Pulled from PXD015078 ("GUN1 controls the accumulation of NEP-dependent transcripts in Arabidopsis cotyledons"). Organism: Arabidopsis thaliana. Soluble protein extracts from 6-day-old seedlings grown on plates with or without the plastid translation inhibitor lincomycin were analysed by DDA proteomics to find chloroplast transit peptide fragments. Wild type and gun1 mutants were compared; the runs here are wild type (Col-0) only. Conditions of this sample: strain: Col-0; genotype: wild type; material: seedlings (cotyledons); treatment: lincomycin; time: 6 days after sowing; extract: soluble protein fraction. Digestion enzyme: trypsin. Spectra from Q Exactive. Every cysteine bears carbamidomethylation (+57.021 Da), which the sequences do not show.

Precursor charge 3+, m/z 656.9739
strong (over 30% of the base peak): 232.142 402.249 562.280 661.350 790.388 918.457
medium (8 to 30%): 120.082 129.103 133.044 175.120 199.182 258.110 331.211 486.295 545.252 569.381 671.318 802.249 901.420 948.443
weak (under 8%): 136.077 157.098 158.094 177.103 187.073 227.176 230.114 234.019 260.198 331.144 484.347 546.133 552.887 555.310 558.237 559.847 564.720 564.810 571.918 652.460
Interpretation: VGMGSGSICTTQEVCAVGR (99%)
Modified residues: only the fixed ones
Molecular formula: C77H133N25O29S3
Theoretical neutral mass: 1967.8863 Da
Explained intensity: 72%
Bonds covered: 9 of 18
Marked peaks: a2 129.103; Imm-C(cam) 133.044; b2 157.098; y1-NH3 158.094; y1 175.120; internal TQ 230.114; y2 232.142; internal QE 258.110; internal VCA 331.144; y3 331.211; y4 402.249; y5-NH3 545.252; b7-H2O 558.237; y5 562.280; y6 661.350; b8-H2O 671.318; y7 790.388; y8-NH3 901.420; y8 918.457